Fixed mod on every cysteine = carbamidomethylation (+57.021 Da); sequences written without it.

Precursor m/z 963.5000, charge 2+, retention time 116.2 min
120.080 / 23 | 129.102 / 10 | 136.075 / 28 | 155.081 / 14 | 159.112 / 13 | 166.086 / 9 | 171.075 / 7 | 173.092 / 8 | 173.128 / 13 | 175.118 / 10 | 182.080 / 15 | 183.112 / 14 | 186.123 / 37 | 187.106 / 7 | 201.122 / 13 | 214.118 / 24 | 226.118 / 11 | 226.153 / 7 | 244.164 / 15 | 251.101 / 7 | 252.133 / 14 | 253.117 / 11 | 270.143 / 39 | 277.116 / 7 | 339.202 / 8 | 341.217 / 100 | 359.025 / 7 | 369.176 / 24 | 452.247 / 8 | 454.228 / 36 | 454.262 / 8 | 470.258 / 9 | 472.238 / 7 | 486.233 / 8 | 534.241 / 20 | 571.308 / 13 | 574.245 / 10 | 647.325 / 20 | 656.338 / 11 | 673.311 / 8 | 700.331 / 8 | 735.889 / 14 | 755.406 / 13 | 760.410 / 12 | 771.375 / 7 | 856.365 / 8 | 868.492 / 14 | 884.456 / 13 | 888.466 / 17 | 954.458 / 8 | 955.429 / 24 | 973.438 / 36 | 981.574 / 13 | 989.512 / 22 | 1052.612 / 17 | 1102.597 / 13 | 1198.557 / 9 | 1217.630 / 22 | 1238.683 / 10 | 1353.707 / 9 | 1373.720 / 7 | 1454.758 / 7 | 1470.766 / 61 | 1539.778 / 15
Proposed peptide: VTSVGEDWAILVWEPPK
Assignment confidence: 0.99
Runners-up: none found
Modified residues: none
Elemental formula: C91H136N20O26
Calculated monoisotopic mass: 1924.9935 Da
Matched intensity: 33%
Species: Mus musculus
Residues the ladder does not order: V1-T2, S3-V4, G5-E6, P16-K17
Fragment ions:
y2: 244.164
y3: 341.217
y4: 470.258
y5: 656.338
y6: 755.406
y7: 868.492
y8: 981.574
y9: 1052.612
y10: 1238.683
y11: 1353.707
y13: 1539.778
b2: 201.122
y1-H2O: 129.102
y2-H2O: 226.153
y4-H2O: 452.247
b2-H2O: 183.112
b3-H2O: 270.143
a2: 173.128
internal DWAI: 486.233

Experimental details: The sample derives from Mus musculus. Protein cleavage by trypsin. Measured on Q Exactive HF (HCD).